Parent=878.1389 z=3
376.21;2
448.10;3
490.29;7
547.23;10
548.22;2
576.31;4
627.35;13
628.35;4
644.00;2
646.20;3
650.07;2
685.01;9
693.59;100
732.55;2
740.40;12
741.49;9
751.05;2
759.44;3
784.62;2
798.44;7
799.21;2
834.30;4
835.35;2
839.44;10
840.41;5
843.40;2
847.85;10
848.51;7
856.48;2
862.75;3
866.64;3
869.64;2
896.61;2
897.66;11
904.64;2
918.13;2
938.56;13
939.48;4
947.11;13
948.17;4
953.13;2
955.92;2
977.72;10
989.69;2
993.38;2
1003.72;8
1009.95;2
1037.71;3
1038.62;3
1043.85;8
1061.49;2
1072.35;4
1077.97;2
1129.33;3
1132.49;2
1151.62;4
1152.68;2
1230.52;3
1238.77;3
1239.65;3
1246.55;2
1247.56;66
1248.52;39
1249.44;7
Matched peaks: y1+ (376.21), y2+ (490.29), y3+ (627.35), y4+ (740.40), y5+ (839.44), y6+ (938.56), y7+ (1037.71), y8+ (1151.62), y8++ (576.31), y10++ (693.59), y11++ (751.05), y13++ (843.40), y16++ (1043.85), b3+ (547.23), b5+ (834.30), b7+ (1061.49), b8+ (1132.49), b9+ (1247.56), b12++ (798.44), b13++ (847.85), b14++ (897.66), b15++ (947.11), b16++ (1003.72), y10-NH3++ (685.01), b9-NH3+ (1230.52), b3+ 13C (548.22), y3+ 13C (628.35), b5+ 13C (835.35), y5+ 13C (840.41), y6+ 13C (939.48), y7+ 13C (1038.62), y8+ 13C (1152.68), b9+ 13C (1248.52)
Best hit: (+229.16)-AMDTWLNADPHNVVVLHNK(+229.16) 99%
Modified residues: a TMT 6/10/11-plex tag on the N-terminus and a TMT 6/10/11-plex tag on K19 | Precursor mass error: -1.8 ppm | Explained intensity: 80% | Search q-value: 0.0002 | Residues the ladder does not order: A1-D3, T4-W5, P10-H11

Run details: Source species: Homo sapiens. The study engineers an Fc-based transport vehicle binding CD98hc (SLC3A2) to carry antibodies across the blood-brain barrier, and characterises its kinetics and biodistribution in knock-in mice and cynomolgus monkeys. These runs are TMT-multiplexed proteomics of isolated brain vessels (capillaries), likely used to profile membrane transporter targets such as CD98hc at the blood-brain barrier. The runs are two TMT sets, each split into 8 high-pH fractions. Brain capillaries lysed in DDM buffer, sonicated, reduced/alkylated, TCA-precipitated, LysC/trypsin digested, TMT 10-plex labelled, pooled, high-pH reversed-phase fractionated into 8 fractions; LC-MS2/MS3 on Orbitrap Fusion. The proteins underwent trypsin digestion. The instrument in this experiment was Orbitrap Fusion; ions were fragmented by CID. Fragment tolerance: 0.5 m/z.